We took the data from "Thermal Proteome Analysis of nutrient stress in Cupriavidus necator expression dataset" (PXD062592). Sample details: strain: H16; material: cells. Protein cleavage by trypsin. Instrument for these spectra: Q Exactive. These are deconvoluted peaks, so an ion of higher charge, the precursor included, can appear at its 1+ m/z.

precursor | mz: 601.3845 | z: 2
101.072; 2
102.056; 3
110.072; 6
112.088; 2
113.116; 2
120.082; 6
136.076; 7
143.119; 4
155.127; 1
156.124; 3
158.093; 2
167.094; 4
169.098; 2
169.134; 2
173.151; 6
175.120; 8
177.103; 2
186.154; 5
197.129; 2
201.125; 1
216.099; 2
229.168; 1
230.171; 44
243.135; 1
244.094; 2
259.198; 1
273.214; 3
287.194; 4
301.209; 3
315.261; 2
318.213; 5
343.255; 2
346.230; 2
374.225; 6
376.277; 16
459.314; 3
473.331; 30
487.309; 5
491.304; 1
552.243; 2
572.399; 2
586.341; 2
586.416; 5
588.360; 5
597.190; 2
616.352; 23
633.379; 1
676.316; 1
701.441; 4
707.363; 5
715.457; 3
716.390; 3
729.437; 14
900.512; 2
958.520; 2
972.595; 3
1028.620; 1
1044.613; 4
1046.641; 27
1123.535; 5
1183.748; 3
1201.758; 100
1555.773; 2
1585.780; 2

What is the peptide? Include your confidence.
(+229.16)-GSIELPK(+229.16) [0.99]

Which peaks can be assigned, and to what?
imm E 102.056
cleaved tag 230.171
a1 259.198
b1 287.194
a2 346.230
b2 374.225
y1 376.277
a3 459.314
y2 473.331
b3 487.309
y3 586.416
a4 588.360
b4 616.352
a5 701.441
y4 715.457
b5 729.437
parent 1201.758

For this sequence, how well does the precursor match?
+5.1 ppm, based on a calculated m/z of 601.3815.

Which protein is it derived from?
Elongation factor Tu (tuf1, Q0K5Z9), residues 342 to 348.